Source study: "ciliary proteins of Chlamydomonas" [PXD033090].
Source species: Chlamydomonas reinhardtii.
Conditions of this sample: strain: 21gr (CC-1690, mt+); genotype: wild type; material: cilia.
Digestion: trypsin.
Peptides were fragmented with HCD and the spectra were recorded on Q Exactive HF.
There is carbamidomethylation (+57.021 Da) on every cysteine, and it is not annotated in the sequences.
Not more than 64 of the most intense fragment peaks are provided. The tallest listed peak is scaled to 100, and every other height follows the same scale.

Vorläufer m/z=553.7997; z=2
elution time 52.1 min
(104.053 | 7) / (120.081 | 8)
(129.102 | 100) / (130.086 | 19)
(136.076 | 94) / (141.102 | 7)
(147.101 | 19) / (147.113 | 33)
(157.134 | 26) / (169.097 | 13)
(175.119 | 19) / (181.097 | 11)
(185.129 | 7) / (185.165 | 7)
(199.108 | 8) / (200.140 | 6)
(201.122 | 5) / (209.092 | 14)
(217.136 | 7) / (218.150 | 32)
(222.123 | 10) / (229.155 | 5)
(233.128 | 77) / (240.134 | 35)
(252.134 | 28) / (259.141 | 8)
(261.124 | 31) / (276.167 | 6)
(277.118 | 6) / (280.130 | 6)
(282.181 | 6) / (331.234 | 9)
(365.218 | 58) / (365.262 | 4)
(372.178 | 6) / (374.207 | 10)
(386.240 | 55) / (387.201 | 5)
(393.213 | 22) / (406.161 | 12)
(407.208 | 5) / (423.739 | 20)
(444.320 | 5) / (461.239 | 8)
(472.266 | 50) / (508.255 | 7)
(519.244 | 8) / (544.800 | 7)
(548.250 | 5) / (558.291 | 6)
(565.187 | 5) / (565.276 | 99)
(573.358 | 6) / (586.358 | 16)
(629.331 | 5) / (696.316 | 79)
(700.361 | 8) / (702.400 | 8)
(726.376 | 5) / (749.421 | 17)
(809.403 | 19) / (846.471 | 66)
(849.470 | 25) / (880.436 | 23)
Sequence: YPPYLSPAAK
Confidence: 0.99
Theoretical neutral mass: 1105.5808 Da
Precursor error: +3.7 ppm
Share of listed intensity explained: 51%
Backbone bonds with an ion: 7 of 9
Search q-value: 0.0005
Residues the ladder does not order: L5-S6, P7-A8
Annotated peaks:
129.102 y1-H2O
130.086 y1-NH3
136.076 Y immonium
147.113 y1
200.140 y2-H2O
201.122 y2-NH3
218.150 y2
233.128 a2
240.134 internal PAA
261.124 b2
374.207 internal PYL
386.240 y4
423.739 y8++
461.239 internal PYLS
472.266 y9++
558.291 internal PPYLS
586.358 y6
629.331 internal PYLSPA
749.421 y7
846.471 y8
Probably co-isolated: EPALMGTMTR [z=2] - y1 175.119, y2 276.167, y3 407.208, y4 508.255, y5 565.276, y6 696.316, y7 809.403, y8 880.436